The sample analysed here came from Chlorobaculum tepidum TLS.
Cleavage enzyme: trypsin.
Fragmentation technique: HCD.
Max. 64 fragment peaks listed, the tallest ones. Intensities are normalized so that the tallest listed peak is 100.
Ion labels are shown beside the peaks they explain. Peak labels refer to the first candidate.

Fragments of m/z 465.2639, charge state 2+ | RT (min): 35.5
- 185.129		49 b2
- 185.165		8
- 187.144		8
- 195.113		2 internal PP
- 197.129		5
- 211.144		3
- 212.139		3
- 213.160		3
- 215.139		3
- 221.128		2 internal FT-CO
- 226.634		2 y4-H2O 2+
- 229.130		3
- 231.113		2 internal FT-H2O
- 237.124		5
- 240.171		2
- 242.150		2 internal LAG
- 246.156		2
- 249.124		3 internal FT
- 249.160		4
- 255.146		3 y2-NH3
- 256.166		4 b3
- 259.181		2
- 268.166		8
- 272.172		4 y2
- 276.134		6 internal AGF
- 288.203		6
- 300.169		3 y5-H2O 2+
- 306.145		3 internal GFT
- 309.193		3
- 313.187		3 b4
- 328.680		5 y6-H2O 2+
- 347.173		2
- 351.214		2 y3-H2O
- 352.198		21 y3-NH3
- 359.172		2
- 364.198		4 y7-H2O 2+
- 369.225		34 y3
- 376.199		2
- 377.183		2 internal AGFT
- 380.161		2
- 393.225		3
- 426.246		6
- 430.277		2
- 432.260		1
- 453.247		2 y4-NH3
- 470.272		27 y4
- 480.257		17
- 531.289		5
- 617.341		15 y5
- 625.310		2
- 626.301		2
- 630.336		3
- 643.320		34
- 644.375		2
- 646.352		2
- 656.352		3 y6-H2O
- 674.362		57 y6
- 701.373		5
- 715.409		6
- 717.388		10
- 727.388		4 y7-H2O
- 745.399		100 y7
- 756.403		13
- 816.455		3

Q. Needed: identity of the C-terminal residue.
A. Arginine, written R.

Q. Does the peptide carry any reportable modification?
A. None to report.

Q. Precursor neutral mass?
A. (m/z − 1.00728) × 2 = 928.513 Da.

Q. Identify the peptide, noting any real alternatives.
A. ALAGFTPPR
Certainty: 99%

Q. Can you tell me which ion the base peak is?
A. The ion y7 gives the peak at m/z 745.399; it corresponds to the last 7 residues (AGFTPPR), charge 1+.